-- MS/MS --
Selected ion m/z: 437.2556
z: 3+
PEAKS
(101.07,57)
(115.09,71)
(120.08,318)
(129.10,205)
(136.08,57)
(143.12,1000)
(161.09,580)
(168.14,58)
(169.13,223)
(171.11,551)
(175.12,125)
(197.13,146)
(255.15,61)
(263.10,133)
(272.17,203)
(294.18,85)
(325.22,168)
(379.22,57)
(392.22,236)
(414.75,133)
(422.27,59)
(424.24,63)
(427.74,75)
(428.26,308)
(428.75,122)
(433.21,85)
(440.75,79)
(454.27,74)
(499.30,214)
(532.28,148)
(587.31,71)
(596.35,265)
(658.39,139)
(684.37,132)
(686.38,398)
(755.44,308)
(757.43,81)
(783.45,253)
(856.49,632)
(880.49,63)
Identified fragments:
imm. F: 120.08
a2+: 143.12
y2+: 161.09
int. PV-CO: 169.13
b2+: 171.11
int. PV: 197.13
int. FD: 263.10
int. PVP: 294.18
int. VKP: 325.22
b7++: 379.22
b8++: 428.75
b4+: 433.21
y5+: 454.27
b5+: 532.28
b7+: 757.43
b8+: 856.49
Likeliest peptide: AVFDVKPVPPVAA (99%)
Modified residues: none; Calculated monoisotopic mass: 1308.7442 Da; Precursor mass error: +0.6 ppm; Bonds covered: 6 of 12; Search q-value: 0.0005; Precursor neutral mass: 1308.745 Da; Order taken from the database: A1-V2, F3-D4, K6-P7, P9-V11

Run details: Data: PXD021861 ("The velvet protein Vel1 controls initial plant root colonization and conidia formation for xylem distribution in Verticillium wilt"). Taxon: Verticillium dahliae JR2. The sample was digested using trypsin. The data come from Q Exactive HF. Where isotope peaks gave a fragment's charge, it was converted to its singly charged m/z.